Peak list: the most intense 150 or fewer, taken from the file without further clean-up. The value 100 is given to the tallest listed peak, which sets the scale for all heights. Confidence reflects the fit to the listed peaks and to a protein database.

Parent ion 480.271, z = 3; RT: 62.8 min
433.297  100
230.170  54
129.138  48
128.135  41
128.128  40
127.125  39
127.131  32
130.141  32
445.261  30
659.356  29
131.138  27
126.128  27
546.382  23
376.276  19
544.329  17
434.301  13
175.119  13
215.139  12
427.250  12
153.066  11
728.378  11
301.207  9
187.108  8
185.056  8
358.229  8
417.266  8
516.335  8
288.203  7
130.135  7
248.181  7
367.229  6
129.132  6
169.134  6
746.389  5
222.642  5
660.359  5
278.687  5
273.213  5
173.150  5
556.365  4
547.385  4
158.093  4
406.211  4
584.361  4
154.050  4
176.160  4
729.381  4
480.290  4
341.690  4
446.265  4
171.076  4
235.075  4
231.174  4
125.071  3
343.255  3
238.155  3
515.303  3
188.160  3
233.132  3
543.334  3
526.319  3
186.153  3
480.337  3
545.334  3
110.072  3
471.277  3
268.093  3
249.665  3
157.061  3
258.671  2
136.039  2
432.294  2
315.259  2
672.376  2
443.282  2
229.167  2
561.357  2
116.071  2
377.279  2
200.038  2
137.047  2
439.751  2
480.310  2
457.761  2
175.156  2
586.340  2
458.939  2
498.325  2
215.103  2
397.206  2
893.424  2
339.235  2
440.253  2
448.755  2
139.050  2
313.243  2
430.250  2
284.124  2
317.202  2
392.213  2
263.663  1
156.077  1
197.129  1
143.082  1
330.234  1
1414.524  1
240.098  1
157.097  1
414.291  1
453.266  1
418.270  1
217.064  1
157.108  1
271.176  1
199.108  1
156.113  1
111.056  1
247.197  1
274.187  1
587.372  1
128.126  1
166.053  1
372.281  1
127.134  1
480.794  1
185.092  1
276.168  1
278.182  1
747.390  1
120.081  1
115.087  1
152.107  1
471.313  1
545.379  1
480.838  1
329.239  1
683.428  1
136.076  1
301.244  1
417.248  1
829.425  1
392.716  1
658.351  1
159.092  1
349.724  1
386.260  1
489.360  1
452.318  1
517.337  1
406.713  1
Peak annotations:
  376.276 y1
  433.297 y2
  546.382 y3
  301.207 b1
  358.229 b2
  445.261 b3
  544.329 b4
  659.356 b5
  746.389 b6
  893.424 b7
  427.250 b3-H2O
  526.319 b4-H2O
  728.378 b6-H2O
  829.425 b7-CH4SO
  273.213 a1
  330.234 a2
  417.266 a3
  516.335 a4
  458.939 p-CH4SO+++
  187.108 SV internal
  215.103 VD internal
  217.064 SM[Oxidation]-H2O internal
  235.075 SM[Oxidation] internal
  230.170 tag ion
  126.128 tag reporter
  127.125 tag reporter
  127.131 tag reporter
  127.134 tag reporter
  128.126 tag reporter
  128.128 tag reporter
  128.135 tag reporter
  129.132 tag reporter
  129.138 tag reporter
  130.135 tag reporter
  130.141 tag reporter
  131.138 tag reporter
  231.174 tag ion M+1
  377.279 y1 M+1
  418.270 a3 M+1
  434.301 y2 M+1
  446.265 b3 M+1
  517.337 a4 M+1
  545.334 b4 M+1
  547.385 y3 M+1
  660.359 b5 M+1
  729.381 b6-H2O M+1
  747.390 b6 M+1
Peptide call: [TMT6plex]-AGSVDSM[Oxidation]IGK[TMT6plex]
How sure: 99%
Modified residues: a TMT 6/10/11-plex tag on the N-terminus, oxidation on M7 and a TMT 6/10/11-plex tag on K10
Elemental formula: C55[13C]8H109N13[15N]2O20S
Theoretical neutral mass: 1437.7903 Da
Matched intensity: 74%
Cleavages seen: 9 of 9
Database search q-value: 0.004

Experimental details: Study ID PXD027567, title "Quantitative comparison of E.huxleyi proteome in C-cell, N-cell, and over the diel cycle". Species of origin: Emiliania huxleyi. The enzyme used for digestion was trypsin. The measurements used Q Exactive HF as the mass spectrometer and HCD for fragmentation.